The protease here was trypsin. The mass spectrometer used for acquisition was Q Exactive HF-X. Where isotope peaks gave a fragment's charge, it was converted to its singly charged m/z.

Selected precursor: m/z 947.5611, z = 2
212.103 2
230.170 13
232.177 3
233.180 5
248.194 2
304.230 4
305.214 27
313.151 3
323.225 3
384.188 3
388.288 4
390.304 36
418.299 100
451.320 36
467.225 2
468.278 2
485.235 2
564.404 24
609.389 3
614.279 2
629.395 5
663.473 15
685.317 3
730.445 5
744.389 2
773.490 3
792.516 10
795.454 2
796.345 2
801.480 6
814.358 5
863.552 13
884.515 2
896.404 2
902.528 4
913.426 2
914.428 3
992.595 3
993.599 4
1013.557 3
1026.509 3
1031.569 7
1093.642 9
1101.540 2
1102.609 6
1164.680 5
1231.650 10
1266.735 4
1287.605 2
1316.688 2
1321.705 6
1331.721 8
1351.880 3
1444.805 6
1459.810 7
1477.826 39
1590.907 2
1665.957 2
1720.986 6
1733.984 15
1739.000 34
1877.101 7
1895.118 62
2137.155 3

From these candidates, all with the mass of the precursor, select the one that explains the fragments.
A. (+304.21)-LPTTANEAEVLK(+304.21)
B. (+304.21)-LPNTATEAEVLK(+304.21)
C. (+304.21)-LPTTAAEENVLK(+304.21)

Answer: B
The b and y ions that match come to 11 for A, 16 for B and 5 for C.

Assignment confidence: 99%
Marked peaks:
- y1, 451.320
- y2, 564.404
- y3, 663.473
- y4, 792.516
- y5, 863.552
- y6, 992.595
- y7, 1093.642
- y8, 1164.680
- b1, 418.299
- b3, 629.395
- b4, 730.445
- b5, 801.480
- b6, 902.528
- b7, 1031.569
- b8, 1102.609
- b9, 1231.650
- y11-17, 1459.810
- b6-18, 884.515
- b7-18, 1013.557
- a1, 390.304
- internal PN, 212.103
- internal PNT, 313.151
- internal PNTA, 384.188
- internal PNTAT, 485.235
- internal PNTATE, 614.279
- intact tag, 305.214